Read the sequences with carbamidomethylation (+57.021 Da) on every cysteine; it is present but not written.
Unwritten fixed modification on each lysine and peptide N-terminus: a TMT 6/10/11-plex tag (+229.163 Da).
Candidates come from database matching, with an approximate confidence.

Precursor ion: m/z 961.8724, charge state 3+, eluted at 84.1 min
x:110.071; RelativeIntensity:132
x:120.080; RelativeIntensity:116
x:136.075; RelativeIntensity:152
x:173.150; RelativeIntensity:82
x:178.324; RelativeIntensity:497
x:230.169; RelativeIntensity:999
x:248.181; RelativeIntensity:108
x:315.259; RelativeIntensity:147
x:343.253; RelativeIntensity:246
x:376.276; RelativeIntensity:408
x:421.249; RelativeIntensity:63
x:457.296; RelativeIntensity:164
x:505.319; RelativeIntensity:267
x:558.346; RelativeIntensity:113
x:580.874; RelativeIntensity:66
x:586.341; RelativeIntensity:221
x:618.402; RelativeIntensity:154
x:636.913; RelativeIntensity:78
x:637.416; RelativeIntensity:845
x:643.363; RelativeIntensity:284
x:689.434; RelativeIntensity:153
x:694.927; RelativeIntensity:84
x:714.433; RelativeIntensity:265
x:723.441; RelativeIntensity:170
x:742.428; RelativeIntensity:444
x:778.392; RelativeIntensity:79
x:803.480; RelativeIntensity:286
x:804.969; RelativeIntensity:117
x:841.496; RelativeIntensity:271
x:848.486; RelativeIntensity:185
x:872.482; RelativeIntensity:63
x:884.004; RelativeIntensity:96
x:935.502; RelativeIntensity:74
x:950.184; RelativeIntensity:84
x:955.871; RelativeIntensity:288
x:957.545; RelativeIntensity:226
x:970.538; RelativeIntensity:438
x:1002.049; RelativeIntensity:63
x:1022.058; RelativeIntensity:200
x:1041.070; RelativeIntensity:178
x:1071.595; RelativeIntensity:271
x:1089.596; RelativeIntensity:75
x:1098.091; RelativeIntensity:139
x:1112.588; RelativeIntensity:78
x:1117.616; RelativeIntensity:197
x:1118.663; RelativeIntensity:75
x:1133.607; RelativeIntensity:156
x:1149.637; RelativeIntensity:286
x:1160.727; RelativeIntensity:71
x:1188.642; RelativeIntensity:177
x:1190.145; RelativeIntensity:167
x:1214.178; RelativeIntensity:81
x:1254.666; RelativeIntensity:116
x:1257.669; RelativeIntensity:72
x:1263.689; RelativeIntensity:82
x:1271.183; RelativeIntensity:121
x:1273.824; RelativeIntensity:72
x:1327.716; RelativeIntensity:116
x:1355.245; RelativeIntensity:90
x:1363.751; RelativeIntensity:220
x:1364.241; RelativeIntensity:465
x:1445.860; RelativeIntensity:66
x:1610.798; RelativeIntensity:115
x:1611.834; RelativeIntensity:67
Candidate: LNEGVVEFASYGDLKNAIEK [near certain, 99%]
Modified residues: only the fixed ones
Molecular formula: C122[13C]12H214N27[15N]3O39
From protein: Serine/arginine-rich splicing factor 5 (SRSF5, Q13243)
Protein's organism: Homo sapiens
Precursor neutral mass: 2882.595 Da
Ions assigned:
x:110.071; RelativeIntensity:132; ann:n/a
x:120.080; RelativeIntensity:116; ann:immonium F
x:136.075; RelativeIntensity:152; ann:immonium Y
x:173.150; RelativeIntensity:82; ann:n/a
x:178.324; RelativeIntensity:497; ann:n/a
x:230.169; RelativeIntensity:999; ann:whole tag
x:248.181; RelativeIntensity:108; ann:n/a
x:315.259; RelativeIntensity:147; ann:a1
x:343.253; RelativeIntensity:246; ann:b1
x:376.276; RelativeIntensity:408; ann:y1
x:421.249; RelativeIntensity:63; ann:n/a
x:457.296; RelativeIntensity:164; ann:b2
x:505.319; RelativeIntensity:267; ann:y2
x:558.346; RelativeIntensity:113; ann:a3
x:580.874; RelativeIntensity:66; ann:y6(2+)
x:586.341; RelativeIntensity:221; ann:b3
x:618.402; RelativeIntensity:154; ann:y3
x:636.913; RelativeIntensity:78; ann:n/a
x:637.416; RelativeIntensity:845; ann:y7(2+)
x:643.363; RelativeIntensity:284; ann:b4
x:689.434; RelativeIntensity:153; ann:y4
x:694.927; RelativeIntensity:84; ann:y8(2+)
x:714.433; RelativeIntensity:265; ann:y9-18(2+)
x:723.441; RelativeIntensity:170; ann:y9(2+)
x:742.428; RelativeIntensity:444; ann:b5
x:778.392; RelativeIntensity:79; ann:n/a
x:803.480; RelativeIntensity:286; ann:y5
x:804.969; RelativeIntensity:117; ann:y10(2+)
x:841.496; RelativeIntensity:271; ann:b6
x:848.486; RelativeIntensity:185; ann:y11(2+)
x:872.482; RelativeIntensity:63; ann:n/a
x:884.004; RelativeIntensity:96; ann:y12(2+)
x:935.502; RelativeIntensity:74; ann:n/a
x:950.184; RelativeIntensity:84; ann:n/a
x:955.871; RelativeIntensity:288; ann:p-18(3+)
x:957.545; RelativeIntensity:226; ann:y13(2+)
x:970.538; RelativeIntensity:438; ann:b7
x:1002.049; RelativeIntensity:63; ann:n/a
x:1022.058; RelativeIntensity:200; ann:y14(2+)
x:1041.070; RelativeIntensity:178; ann:b15(2+)
x:1071.595; RelativeIntensity:271; ann:y15(2+)
x:1089.596; RelativeIntensity:75; ann:n/a
x:1098.091; RelativeIntensity:139; ann:b16(2+)
x:1112.588; RelativeIntensity:78; ann:n/a
x:1117.616; RelativeIntensity:197; ann:b8
x:1118.663; RelativeIntensity:75; ann:n/a
x:1133.607; RelativeIntensity:156; ann:b17(2+)
x:1149.637; RelativeIntensity:286; ann:y17(2+)
x:1160.727; RelativeIntensity:71; ann:y6
x:1188.642; RelativeIntensity:177; ann:b9
x:1190.145; RelativeIntensity:167; ann:b18(2+)
x:1214.178; RelativeIntensity:81; ann:n/a
x:1254.666; RelativeIntensity:116; ann:b19(2+)
x:1257.669; RelativeIntensity:72; ann:b10-18
x:1263.689; RelativeIntensity:82; ann:n/a
x:1271.183; RelativeIntensity:121; ann:y19(2+)
x:1273.824; RelativeIntensity:72; ann:y7
x:1327.716; RelativeIntensity:116; ann:n/a
x:1355.245; RelativeIntensity:90; ann:n/a
x:1363.751; RelativeIntensity:220; ann:n/a
x:1364.241; RelativeIntensity:465; ann:n/a
x:1445.860; RelativeIntensity:66; ann:y9
x:1610.798; RelativeIntensity:115; ann:b13
x:1611.834; RelativeIntensity:67; ann:n/a

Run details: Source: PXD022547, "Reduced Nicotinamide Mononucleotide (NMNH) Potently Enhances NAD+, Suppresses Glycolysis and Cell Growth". Species of origin: Homo sapiens. Protein cleavage by trypsin. Instrument: Orbitrap Fusion Lumos (fragmentation by HCD).